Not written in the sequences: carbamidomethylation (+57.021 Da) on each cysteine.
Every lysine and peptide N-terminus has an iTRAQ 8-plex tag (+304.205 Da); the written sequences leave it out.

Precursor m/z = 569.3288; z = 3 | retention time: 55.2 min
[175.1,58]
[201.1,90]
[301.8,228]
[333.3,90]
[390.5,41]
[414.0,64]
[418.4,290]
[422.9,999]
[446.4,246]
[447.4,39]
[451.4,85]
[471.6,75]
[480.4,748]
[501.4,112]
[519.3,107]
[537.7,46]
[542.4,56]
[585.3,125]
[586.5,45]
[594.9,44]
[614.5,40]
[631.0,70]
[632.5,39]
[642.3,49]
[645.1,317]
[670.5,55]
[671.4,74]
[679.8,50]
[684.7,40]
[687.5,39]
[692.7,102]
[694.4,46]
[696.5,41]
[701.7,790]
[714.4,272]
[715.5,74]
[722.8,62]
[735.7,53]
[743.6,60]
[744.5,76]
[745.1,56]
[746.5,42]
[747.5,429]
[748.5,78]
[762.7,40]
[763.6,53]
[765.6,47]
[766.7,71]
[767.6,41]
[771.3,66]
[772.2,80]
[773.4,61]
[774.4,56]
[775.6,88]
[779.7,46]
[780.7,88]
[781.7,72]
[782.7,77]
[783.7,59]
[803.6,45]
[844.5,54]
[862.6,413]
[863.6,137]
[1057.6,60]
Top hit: LTLDDIERLASR [99%]
PTMs: only the fixed ones; Molecular formula: C66[13C]7H128N21[15N]O24; Monoisotopic mass: 1704.9677 Da; Precursor error: -1.8 ppm; Explained intensity: 58%; Cleavages seen: 9 of 11; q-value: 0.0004; From protein: Ubiquitin-like protein 4A (Ubl4a, B2GV38); Protein positions: 130-141; Observed mass: 1704.965 Da
Fragment assignments: y1 at 175.1 | y5++ at 301.8 | y3 at 333.3 | b1 at 418.4 | y7++ at 422.9 | y4 at 446.4 | y4 isotope at 447.4 | y8++ at 480.4 | b2-H2O at 501.4 | b2 at 519.3 | y5-NH3 or y10-H2O++ at 585.3 | b3-H2O at 614.5 | b8++ at 631.0 | b3 at 632.5 | y11++ at 645.1 | b9++ at 687.5 | b4 at 747.5 | b4 isotope at 748.5 | b11++ at 766.7 | b5 at 862.6 | b5 isotope at 863.6 | y9-NH3 at 1057.6

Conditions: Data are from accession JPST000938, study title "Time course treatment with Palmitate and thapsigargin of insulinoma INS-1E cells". This sample is of Rattus rattus origin. Sample details: material: INS-1E insulinoma cells; strain: INS-1E. Digestion enzyme: trypsin. The fragmentation method was CID, and the measurements were made on LTQ Orbitrap Velos. Expect fragment mass errors of up to 0.5 m/z.